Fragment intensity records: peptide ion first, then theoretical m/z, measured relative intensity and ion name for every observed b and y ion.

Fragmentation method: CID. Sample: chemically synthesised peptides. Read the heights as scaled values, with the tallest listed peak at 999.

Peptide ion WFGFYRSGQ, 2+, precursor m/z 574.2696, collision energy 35
204.098 20 y2
291.130 10 y3
334.155 230 b2
379.185 10 y6(2+)
391.176 80 b3
407.696 30 y7(2+)
429.208 20 b6(2+)
447.231 100 y4
472.724 110 b7(2+)
481.230 60 y8(2+)
501.235 60 b8(2+)
538.245 270 b4
610.294 250 y5
701.308 40 b5
757.363 100 y6
814.384 999 y7
857.409 50 b6
944.441 30 b7
961.453 50 y8
1001.463 50 b8

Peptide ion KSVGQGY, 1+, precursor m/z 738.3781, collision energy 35
216.134 22 b2
239.103 22 y2
315.203 206 b3
367.161 174 y3
372.224 782 b4
424.183 391 y4
500.283 858 b5
523.251 825 y5
557.304 749 b6
610.283 999 y6

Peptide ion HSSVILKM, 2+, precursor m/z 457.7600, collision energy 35
150.058 109 y1
225.098 127 b2
252.664 18 y4(2+)
262.645 291 b5(2+)
278.153 254 y2
383.235 145 b7(2+)
391.237 145 y3
411.199 91 b4
504.321 54 y4
524.283 327 b5
603.390 73 y5
637.367 999 b6
690.422 164 y6
765.462 236 b7
777.454 145 y7

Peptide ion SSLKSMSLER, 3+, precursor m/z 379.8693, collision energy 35
175.071 263 b2
209.126 105 y3(2+)
252.642 158 y4(2+)
304.162 579 y2
361.679 210 y6(2+)
417.246 526 y3
425.726 210 y7(2+)
482.244 999 b9(2+)
504.278 421 y4
525.784 894 y9(2+)
634.323 53 b6
721.355 53 b7
722.350 53 y6

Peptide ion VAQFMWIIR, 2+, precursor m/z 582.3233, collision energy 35
171.113 53 b2
175.119 85 y1
288.203 234 y2
299.171 234 b3
359.707 74 y5(2+)
401.287 383 y3
433.241 53 y6(2+)
446.240 223 b4
497.271 999 y7(2+)
532.789 255 y8(2+)
587.366 223 y4
718.407 531 y5
763.360 255 b6
865.475 797 y6
876.444 181 b7
989.528 170 b8
993.534 213 y7
1064.571 53 y8

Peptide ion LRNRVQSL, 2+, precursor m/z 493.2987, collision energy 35
219.134 40 y2
270.192 50 b2
320.206 10 b5(2+)
384.235 80 b3
427.751 70 b7(2+)
436.757 999 y7(2+)
540.336 10 b4
602.362 10 y5
716.405 60 y6

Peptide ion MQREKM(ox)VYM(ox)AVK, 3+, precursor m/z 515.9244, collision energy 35
337.176 222 b5(2+)
410.694 444 b6(2+)
416.207 111 b3
437.214 333 y7(2+)
460.228 333 b7(2+)
464.254 111 y4
501.262 222 y8(2+)
545.250 222 b4
627.317 444 y5
643.833 555 y10(2+)
650.796 444 b10(2+)
673.345 999 b5
700.330 555 b11(2+)
707.863 666 y11(2+)
726.385 444 y6
873.421 222 y7

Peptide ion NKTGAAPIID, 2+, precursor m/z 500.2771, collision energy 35
243.145 100 b2
247.129 190 y2
272.148 30 b6(2+)
320.674 80 b7(2+)
344.193 30 b3
360.213 20 y3
377.216 250 b8(2+)
401.214 50 b4
433.758 999 b9(2+)
443.256 100 y9(2+)
457.266 579 y4
472.251 729 b5
528.303 170 y5
543.289 470 b6
599.340 40 y6
640.341 40 b7
656.361 40 y7
753.425 709 b8
757.409 300 y8
866.509 50 b9
885.504 20 y9

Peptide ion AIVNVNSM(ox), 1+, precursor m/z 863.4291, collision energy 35
253.085 30 y2
284.197 20 b3
367.128 350 y3
398.240 270 b4
466.197 200 y4
497.308 999 b5
580.240 939 y5
611.351 569 b6
679.308 649 y6
698.383 899 b7
792.392 20 y7